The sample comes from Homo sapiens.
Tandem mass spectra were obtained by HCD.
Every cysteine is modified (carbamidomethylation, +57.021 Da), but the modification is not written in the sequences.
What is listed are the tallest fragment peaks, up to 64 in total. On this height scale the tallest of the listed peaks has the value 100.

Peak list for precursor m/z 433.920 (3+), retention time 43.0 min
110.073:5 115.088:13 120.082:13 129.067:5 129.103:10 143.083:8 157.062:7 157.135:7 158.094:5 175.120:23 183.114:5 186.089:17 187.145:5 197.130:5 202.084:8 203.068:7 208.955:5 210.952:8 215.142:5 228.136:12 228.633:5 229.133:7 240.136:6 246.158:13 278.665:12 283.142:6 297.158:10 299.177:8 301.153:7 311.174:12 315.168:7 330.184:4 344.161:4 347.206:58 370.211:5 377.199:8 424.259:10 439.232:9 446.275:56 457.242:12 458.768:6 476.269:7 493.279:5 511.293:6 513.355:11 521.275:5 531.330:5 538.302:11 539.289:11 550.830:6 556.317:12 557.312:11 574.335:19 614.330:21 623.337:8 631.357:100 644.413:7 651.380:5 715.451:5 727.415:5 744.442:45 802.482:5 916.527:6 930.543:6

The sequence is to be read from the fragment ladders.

Neutral mass 1298.738 Da (precursor m/z 433.920, 3+).

y series, C-terminal end first, starting from the mass of water plus a proton (19.018):
y1 175.120: +156.102 = R
y2 246.158: +71.038 = A
y3 347.206: +101.048 = T
y4 446.275: +99.069 = V
y5 574.335: +128.060 = Q
y6 631.357: +57.022 = G
y7 744.442: +113.085 = L/I
y9 930.543: +186.101 = a gap that may be S + V (this step gives no order)
MH+ minus the last y ion: 369.20 = residues left unassigned

The b series is read from the N-terminus and starts from a proton (1.007):
b2 143.083: +142.076 = maybe A + A
b4 370.211: +227.128 = a gap that may be A + R, or L/I + N, or Q + V (this step gives no order)
b5 457.242: +87.031 = S
b6 556.317: +99.075 = V

Together the steps give [142.076 Da][227.128 Da]SVLGQVTAR, with each open stretch written as its mass. Read L as L or I.

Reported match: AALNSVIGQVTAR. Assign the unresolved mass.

142.076 Da is AA, whose residues add up to 142.074.
227.128 Da is LN, whose residues add up to 227.127.
Calculated mass 1298.731 Da; observed 1298.738 Da.

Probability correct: 0.99
Annotated peaks: 175.12: y_1 +R | 246.16: y_2 +A | 347.21: y_3 +T | 446.28: y_4 +V | 574.34: y_5 +Q | 631.36: y_6 +G | 744.44: y_7 +I | 930.54: y_9 +SV | 143.08: b_2 +AA | 370.21: b_4 +LN | 457.24: b_5 +S | 556.32: b_6 +V | 158.09: y_1-NH3 | 229.13: y_2-NH3 | 557.31: y_5-NH3 | 278.67: y_5-H2O(2+) | 614.33: y_6-NH3 | 727.42: y_7-NH3 | 439.23: b_5-H2O | 538.30: b_6-H2O | 539.29: b_6-NH3 | 115.09: a_2 | 186.09: int(GQ) | 202.08: int(NS) | 228.14: int(LN) | 283.14: int(NSV-H2O) | 297.16: int(LNS-H2O) | 301.15: int(NSV) | 315.17: int(LNS)